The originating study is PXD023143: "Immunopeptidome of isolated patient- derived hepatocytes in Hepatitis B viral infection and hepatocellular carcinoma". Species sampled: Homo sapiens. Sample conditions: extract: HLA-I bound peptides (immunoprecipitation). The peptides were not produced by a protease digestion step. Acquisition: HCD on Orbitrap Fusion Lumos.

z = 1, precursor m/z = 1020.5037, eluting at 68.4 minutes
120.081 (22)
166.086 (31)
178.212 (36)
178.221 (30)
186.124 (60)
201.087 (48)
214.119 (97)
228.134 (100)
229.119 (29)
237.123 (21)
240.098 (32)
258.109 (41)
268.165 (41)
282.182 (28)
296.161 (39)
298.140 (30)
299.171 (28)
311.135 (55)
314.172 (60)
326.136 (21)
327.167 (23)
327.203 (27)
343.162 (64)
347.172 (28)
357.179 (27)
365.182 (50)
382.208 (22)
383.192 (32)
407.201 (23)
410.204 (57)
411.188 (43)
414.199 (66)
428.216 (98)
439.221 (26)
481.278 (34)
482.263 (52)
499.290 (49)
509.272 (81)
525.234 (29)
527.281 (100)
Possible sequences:
- EAINVEQAF | 0.99
Share of listed intensity explained: 47% | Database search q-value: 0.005 | From protein: Ras-related protein Rab-7a (RAB7A, P51149) | Location: 158-166
Annotated peaks:
- 120.081: imm F
- 166.086: y1
- 201.087: b2
- 237.123: y2
- 299.171: int. AIN
- 314.172: b3
- 327.203: int. INV
- 343.162: int. NVE
- 347.172: y3-H2O
- 357.179: int. VEQ
- 365.182: y3
- 410.204: b4-H2O
- 411.188: b4-NH3
- 428.216: b4
- 499.290: a5
- 509.272: b5-H2O
- 527.281: b5